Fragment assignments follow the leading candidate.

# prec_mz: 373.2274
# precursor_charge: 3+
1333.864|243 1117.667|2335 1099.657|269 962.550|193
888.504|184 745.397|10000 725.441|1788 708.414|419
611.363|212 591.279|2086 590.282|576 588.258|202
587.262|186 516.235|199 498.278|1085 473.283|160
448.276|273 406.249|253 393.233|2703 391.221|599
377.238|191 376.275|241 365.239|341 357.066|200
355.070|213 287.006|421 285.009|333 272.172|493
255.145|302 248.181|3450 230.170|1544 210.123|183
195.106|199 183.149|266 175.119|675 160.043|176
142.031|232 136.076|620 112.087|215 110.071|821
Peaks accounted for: 175.119 is y1; 272.172 is y2; 725.441 is y6; 393.233 is b1; 255.145 is y2-NH3; 498.278 is y4-NH3; 611.363 is y5-NH3; 708.414 is y6-NH3; 365.239 is a1; 1117.667 is prec; 112.087 is imm(R-NH3); 136.076 is imm(Y); 230.170 is tag ion
Top hit: [TMT6plex]-YPISRPR (high)
Monoisotopic mass: 1116.6607 Da
Intensity explained: 36%
Bonds covered: 3 of 6
Taxon: Homo sapiens
Neutral mass: 1116.660 Da
Order not fixed by the main ion series: P2-R5

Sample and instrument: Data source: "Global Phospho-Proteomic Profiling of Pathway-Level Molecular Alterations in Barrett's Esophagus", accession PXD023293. The sample analysed here came from Homo sapiens. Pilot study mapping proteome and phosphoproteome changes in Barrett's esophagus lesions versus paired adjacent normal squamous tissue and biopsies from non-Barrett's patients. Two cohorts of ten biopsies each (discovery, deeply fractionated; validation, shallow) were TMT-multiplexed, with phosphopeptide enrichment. Experimental condition: material: esophageal biopsy; multiplexed: Barrett's esophagus, paired adjacent normal and non-Barrett's control biopsies. The protease used was trypsin. MS/MS acquired on Q Exactive HF-X. The software merged each recognised isotope cluster into one peak at charge 1.